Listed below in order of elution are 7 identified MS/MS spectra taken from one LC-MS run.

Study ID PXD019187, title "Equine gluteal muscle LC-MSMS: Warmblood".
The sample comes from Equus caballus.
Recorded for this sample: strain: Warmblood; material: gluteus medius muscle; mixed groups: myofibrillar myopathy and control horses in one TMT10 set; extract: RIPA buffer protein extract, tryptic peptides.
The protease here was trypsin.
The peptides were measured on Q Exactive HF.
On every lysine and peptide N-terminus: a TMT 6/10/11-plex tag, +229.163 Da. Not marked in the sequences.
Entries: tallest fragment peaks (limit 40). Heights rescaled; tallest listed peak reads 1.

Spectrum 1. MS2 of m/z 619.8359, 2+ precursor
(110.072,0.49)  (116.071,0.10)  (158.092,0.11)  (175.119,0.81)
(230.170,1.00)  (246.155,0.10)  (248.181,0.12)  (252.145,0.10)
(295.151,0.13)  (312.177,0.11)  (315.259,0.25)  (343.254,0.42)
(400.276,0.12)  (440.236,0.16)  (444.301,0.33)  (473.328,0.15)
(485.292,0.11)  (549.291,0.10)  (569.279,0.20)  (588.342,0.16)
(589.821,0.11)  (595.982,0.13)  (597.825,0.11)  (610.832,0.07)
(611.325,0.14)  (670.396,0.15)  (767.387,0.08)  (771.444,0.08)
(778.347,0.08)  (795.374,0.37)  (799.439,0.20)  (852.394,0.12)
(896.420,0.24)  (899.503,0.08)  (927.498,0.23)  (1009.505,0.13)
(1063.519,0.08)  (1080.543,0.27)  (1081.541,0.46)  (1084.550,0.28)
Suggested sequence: LTPEEQHR
Match confidence: very high
Intensity explained: 67%; Bond coverage: 6 of 7
Fragment matches: 110.072 (imm H), 158.092 (y1-17), 175.119 (y1), 230.170 (intact tag), 295.151 (y2-17), 312.177 (y2), 315.259 (a1), 343.254 (b1), 440.236 (y3), 444.301 (b2), 569.279 (y4), 610.832 (p-18^2), 611.325 (p-17^2), 670.396 (b4), 771.444 (a5), 778.347 (y6-17), 795.374 (y6), 799.439 (b5), 896.420 (y7), 899.503 (a6), 927.498 (b6)

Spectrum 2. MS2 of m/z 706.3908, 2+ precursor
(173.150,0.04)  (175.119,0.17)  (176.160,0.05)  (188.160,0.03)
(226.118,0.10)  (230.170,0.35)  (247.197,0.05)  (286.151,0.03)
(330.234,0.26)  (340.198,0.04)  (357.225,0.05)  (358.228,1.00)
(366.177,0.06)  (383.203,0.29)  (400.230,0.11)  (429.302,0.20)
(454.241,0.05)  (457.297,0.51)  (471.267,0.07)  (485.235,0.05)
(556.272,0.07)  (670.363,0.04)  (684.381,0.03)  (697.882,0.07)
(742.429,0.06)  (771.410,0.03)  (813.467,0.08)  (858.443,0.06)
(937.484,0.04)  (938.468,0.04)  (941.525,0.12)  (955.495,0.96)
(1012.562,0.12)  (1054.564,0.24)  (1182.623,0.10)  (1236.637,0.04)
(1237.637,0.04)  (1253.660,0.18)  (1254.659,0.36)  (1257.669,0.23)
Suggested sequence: QVPSTAQAPQR
Match confidence: very high
Intensity explained: 80%; Bond coverage: 9 of 10
Fragment matches: 175.119 (y1), 226.118 (internal PQ), 230.170 (intact tag), 286.151 (y2-17), 330.234 (a1), 358.228 (b1), 383.203 (y3-17), 400.230 (y3), 429.302 (a2), 454.241 (y4-17), 457.297 (b2), 471.267 (y4), 485.235 (internal PSTAQ), 556.272 (internal PSTAQA), 670.363 (y6), 697.882 (p-17^2), 742.429 (b5), 771.410 (y7), 813.467 (b6), 858.443 (y8), 937.484 (y9-18), 938.468 (y9-17), 941.525 (b7), 955.495 (y9), 1012.562 (b8), 1054.564 (y10)

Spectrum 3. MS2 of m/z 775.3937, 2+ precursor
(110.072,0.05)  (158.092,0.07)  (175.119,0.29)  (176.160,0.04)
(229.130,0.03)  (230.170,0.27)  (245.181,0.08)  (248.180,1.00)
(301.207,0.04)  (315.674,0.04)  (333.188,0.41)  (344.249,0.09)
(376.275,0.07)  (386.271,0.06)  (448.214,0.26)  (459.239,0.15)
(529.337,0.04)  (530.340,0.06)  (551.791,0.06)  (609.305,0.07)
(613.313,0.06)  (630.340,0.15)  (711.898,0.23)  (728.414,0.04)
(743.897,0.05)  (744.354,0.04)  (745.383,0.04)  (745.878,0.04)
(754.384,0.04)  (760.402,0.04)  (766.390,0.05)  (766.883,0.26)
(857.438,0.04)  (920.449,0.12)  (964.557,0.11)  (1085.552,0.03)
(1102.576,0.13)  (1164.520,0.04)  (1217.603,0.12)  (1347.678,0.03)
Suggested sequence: REDMILDDSAR
Match confidence: very high
Intensity explained: 53%; Bond coverage: 5 of 10
Fragment matches: 158.092 (y1-17), 175.119 (y1), 229.130 (y2-17), 230.170 (intact tag), 333.188 (y3), 386.271 (b1), 448.214 (y4), 551.791 (b7^2), 609.305 (b8^2), 613.313 (b3-17), 630.340 (b3), 744.354 (b4-17), 766.390 (p-18^2), 766.883 (p-17^2), 857.438 (b5-17), 920.449 (y8), 1085.552 (b7-17), 1102.576 (b7), 1164.520 (y10), 1217.603 (b8)

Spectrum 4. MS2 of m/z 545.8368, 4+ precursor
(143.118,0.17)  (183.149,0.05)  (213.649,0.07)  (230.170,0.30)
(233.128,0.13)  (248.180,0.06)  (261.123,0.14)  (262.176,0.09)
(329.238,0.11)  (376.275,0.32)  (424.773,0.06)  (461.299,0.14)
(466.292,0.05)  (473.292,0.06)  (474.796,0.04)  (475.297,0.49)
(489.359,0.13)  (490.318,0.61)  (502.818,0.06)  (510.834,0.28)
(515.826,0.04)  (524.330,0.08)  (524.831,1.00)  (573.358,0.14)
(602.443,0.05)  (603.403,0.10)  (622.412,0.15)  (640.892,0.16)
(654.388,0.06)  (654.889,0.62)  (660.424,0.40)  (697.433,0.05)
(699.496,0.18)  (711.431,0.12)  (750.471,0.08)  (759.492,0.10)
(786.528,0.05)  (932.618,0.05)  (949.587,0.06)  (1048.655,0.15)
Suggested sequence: KFNTVPYIVGINK
Match confidence: very high
Intensity explained: 70%; Bond coverage: 10 of 12
Fragment matches: 230.170 (intact tag), 233.128 (internal PY-28), 261.123 (internal PY), 376.275 (y1), 424.773 (b3^2), 466.292 (b4-18^2), 473.292 (y2-17), 475.297 (b4^2), 490.318 (y2), 515.826 (b5-18^2), 524.831 (b5^2), 573.358 (b6^2), 603.403 (y3), 654.889 (b7^2), 660.424 (y4), 711.431 (b8^2), 759.492 (y5), 949.587 (b4), 1048.655 (b5)

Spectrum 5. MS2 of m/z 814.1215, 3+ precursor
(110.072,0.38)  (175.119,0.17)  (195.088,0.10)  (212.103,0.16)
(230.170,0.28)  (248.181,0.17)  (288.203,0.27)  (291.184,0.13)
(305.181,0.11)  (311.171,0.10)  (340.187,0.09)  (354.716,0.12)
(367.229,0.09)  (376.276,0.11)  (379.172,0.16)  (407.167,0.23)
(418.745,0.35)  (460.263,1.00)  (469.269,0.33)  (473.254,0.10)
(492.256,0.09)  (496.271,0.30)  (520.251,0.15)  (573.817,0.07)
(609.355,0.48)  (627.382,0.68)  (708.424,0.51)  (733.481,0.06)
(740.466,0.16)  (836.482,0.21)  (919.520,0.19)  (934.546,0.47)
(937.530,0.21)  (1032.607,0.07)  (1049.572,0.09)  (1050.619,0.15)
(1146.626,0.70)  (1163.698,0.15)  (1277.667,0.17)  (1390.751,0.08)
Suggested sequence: HEIVQTLLMPDGHIPLEIR
Match confidence: very high
Intensity explained: 89%; Bond coverage: 15 of 18
Fragment matches: 110.072 (imm H), 175.119 (y1), 195.088 (internal GH), 230.170 (intact tag), 288.203 (y2), 305.181 (b3^2), 340.187 (internal PLE), 354.716 (b4^2), 367.229 (b1), 407.167 (internal PDGH), 418.745 (b5^2), 460.263 (b6-18^2), 469.269 (b6^2), 496.271 (b2), 520.251 (internal PDGHI), 573.817 (y10^2), 609.355 (b3), 627.382 (y5), 708.424 (b4), 740.466 (y6), 836.482 (b5), 919.520 (b6-18), 934.546 (y8), 937.530 (b6), 1032.607 (b7-18), 1049.572 (y9), 1050.619 (b7), 1146.626 (y10), 1163.698 (b8), 1277.667 (y11), 1390.751 (y12)

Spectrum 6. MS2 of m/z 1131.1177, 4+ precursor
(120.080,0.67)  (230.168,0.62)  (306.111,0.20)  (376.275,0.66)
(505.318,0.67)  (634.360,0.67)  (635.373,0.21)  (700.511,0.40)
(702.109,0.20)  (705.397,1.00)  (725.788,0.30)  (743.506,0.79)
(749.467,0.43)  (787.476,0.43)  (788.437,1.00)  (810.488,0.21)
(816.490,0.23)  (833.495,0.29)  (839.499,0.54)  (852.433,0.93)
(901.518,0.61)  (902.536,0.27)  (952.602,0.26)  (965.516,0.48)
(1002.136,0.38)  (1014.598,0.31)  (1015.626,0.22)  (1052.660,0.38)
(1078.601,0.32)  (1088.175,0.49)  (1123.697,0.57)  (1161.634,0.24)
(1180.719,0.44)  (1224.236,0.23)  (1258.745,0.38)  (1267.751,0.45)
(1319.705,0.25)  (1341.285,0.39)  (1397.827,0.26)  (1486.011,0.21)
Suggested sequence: LKPAFIKPYGTVTAANSSFLTDGASAM[Oxidation]LIM[Oxidation]AEEK
Match confidence: very high
Intensity explained: 90%; Bond coverage: 19 of 33
Fragment matches: 120.080 (imm F), 230.168 (intact tag), 306.111 (internal SAM[Oxidation]), 376.275 (y1), 505.318 (y2), 634.360 (y3), 700.511 (b2), 702.109 (b13^3), 705.397 (y4), 725.788 (b14^3), 743.506 (b7^2), 749.467 (b15^3), 787.476 (b16^3), 788.437 (y5-64), 816.490 (b17^3), 852.433 (y5), 901.518 (y6-64), 952.602 (b11^2), 965.516 (y6), 1002.136 (b12^2), 1014.598 (y7-64), 1052.660 (b13^2), 1078.601 (y7), 1088.175 (b14^2), 1123.697 (b15^2), 1161.634 (y8-64), 1180.719 (b16^2), 1224.236 (b17^2), 1258.745 (b18-18^2), 1267.751 (b18^2), 1319.705 (y10-64), 1341.285 (b19^2), 1397.827 (b20^2), 1486.011 (b7)

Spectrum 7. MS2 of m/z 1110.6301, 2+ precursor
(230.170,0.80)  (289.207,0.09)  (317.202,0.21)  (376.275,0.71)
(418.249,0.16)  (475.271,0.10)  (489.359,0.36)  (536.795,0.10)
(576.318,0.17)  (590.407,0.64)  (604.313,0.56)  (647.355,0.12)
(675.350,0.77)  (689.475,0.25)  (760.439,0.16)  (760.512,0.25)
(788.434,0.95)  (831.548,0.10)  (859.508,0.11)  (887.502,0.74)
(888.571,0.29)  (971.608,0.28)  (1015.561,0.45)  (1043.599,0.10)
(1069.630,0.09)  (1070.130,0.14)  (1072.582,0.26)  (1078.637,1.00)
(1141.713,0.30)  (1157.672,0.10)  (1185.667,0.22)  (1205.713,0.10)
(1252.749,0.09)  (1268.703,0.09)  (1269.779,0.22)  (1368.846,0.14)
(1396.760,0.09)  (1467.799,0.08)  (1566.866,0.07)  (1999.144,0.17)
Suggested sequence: STGEALVQGLM[Oxidation]GAAVTLK
Match confidence: very high
Intensity explained: 94%; Bond coverage: 17 of 17
Fragment matches: 230.170 (intact tag), 289.207 (a1), 317.202 (b1), 376.275 (y1), 418.249 (b2), 475.271 (b3), 489.359 (y2), 576.318 (a4), 590.407 (y3), 604.313 (b4), 647.355 (a5), 675.350 (b5), 689.475 (y4), 760.439 (a6), 760.512 (y5), 788.434 (b6), 831.548 (y6), 859.508 (a7), 887.502 (b7), 888.571 (y7), 971.608 (y8-64), 1015.561 (b8), 1072.582 (b9), 1078.637 (p-64^2), 1141.713 (y10-64), 1157.672 (a10), 1185.667 (b10), 1205.713 (y10), 1268.703 (b11-64), 1269.779 (y11-64), 1368.846 (y12-64), 1396.760 (b13-64), 1467.799 (b14-64), 1566.866 (b15-64)